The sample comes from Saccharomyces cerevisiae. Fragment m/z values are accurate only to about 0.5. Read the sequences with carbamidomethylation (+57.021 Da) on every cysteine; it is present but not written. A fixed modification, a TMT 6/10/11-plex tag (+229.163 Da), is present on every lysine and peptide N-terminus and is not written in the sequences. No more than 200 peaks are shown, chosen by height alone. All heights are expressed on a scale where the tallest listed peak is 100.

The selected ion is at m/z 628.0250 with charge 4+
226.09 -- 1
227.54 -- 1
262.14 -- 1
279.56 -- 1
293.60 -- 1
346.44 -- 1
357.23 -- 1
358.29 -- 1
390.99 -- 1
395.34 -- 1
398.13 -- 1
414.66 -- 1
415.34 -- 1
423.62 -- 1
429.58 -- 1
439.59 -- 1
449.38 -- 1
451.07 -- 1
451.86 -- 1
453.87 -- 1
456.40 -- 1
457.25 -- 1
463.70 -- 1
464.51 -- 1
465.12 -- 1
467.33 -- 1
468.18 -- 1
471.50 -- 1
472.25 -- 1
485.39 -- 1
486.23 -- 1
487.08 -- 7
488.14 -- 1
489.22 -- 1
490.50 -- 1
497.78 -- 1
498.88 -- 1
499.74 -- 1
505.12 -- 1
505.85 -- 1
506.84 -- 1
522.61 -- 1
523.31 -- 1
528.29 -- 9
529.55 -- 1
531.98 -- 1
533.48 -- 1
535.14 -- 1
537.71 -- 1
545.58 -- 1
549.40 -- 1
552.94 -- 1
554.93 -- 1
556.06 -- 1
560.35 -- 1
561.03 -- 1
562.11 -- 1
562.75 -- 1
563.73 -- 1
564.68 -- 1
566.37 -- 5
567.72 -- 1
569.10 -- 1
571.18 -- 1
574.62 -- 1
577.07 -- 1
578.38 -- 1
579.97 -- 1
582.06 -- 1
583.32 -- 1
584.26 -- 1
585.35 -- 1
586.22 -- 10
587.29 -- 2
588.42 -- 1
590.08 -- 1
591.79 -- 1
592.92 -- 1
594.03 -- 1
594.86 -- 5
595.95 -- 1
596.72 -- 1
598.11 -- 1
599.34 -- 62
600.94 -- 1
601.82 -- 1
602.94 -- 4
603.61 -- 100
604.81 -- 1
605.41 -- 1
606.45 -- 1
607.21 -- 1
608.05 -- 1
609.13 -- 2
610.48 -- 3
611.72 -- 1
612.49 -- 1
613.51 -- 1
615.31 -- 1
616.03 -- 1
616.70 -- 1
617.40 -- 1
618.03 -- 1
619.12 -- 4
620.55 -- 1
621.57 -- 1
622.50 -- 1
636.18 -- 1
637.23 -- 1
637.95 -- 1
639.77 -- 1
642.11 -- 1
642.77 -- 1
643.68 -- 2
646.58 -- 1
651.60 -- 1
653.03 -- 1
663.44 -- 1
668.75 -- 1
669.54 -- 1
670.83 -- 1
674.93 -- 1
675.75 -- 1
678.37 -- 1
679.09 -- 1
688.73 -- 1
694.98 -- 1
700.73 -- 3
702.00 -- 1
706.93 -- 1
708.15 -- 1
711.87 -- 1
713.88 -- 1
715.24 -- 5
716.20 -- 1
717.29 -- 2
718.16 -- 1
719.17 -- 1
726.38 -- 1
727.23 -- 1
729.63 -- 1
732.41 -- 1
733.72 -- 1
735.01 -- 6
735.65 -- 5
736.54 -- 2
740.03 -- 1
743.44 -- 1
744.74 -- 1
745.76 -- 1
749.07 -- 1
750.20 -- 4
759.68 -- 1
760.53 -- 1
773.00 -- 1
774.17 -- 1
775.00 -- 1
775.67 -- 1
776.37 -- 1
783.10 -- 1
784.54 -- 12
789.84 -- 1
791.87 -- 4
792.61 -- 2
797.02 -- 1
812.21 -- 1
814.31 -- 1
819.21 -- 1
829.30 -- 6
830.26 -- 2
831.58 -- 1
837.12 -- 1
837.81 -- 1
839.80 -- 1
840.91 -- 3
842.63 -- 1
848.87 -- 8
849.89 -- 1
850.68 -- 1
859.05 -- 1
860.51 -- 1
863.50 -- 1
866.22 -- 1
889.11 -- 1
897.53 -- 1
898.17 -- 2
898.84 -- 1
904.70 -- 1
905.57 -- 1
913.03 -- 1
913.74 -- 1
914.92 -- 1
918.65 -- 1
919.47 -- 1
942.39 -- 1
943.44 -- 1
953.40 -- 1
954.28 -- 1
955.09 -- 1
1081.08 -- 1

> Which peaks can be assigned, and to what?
{"700.73": "y11++", "784.54": "y12++", "840.91": "y13++", "599.34": "y14+++", "586.22": "b4+", "715.24": "b5+", "829.30": "b6+", "750.20": "b17+++", "735.01": "y12-H3PO4++", "791.87": "y13-H3PO4++", "848.87": "y14-H3PO4++", "566.37": "y14-H3PO4+++", "528.29": "y8++ or y13-H3PO4+++", "603.61": "p-H3PO4++++", "587.29": "b4+ M+1", "716.20": "b5+ M+1", "830.26": "b6+ M+1"}

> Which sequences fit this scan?
AADVENLS[+79.9663]DDDEHRQNESR (very strong)

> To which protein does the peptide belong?
Bud site selection protein 3 (BUD3, P25558), residues 1068 to 1086.

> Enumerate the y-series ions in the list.
y11, y12, y13 and y14.

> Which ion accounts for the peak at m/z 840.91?
m/z: 840.91 | Ion: y13++ | Description: the last 13 residues (LSDDDEHRQNESR), charge 2+